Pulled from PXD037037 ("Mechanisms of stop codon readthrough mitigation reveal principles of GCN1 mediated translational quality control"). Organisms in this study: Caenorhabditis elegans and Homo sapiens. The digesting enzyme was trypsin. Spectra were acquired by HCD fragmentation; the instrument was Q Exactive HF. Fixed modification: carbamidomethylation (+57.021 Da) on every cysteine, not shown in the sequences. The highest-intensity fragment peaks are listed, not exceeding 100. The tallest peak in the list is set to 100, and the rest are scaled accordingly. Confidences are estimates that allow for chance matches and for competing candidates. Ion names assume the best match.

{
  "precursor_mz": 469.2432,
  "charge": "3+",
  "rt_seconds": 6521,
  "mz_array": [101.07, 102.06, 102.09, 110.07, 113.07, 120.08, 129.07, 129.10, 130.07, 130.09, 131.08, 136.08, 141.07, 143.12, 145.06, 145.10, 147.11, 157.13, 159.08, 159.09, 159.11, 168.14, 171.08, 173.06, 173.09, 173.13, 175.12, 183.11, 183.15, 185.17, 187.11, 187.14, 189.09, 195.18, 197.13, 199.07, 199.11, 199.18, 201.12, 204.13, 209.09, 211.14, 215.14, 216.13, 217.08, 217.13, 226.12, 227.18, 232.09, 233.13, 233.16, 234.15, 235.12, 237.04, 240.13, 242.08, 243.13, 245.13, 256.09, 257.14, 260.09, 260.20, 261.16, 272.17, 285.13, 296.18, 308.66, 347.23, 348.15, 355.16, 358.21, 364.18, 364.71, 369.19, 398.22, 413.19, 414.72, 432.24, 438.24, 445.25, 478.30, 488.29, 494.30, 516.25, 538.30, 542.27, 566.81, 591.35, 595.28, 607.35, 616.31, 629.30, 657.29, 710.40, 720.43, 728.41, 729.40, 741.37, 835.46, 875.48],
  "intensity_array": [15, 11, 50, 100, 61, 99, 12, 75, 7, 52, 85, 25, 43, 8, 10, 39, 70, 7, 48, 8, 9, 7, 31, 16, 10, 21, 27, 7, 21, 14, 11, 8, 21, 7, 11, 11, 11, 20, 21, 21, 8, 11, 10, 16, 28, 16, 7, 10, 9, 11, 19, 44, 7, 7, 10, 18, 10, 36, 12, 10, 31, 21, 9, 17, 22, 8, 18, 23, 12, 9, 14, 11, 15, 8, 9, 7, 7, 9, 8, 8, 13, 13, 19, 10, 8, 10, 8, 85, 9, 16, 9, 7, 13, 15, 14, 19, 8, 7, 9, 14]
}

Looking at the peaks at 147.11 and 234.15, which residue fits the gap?
They sit 87.04 apart, and that matches serine (S) (residue mass 87.03).

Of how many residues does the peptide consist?
13 residues in total.

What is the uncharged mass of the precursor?
M = (m/z − 1.00728) × 3 = 1404.708 Da.

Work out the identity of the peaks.
110.07 (imm(H)) | 120.08 (imm(F)) | 129.10 (y1-H2O) | 130.09 (y1-NH3) | 131.08 (a2) | 141.07 (b2-H2O) | 147.11 (y1) | 159.08 (b2) | 216.13 (y2-H2O) | 234.15 (y2) | 242.08 (int DGS-H2O) | 256.09 (b3-H2O) | 260.09 (int DGS) | 296.18 (y5^2+) | 347.23 (y3) | 358.21 (int PFL) | 364.71 (y6^2+) | 398.22 (int LFH) | 438.24 (y7^2+) | 445.25 (int PFLS) | 494.30 (y4) | 538.30 (y9^2+) | 566.81 (y10^2+) | 591.35 (y5) | 710.40 (y6-H2O) | 728.41 (y6) | 875.48 (y7)

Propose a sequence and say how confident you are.
- GTDGSLFHPFLSK (confidence 0.99)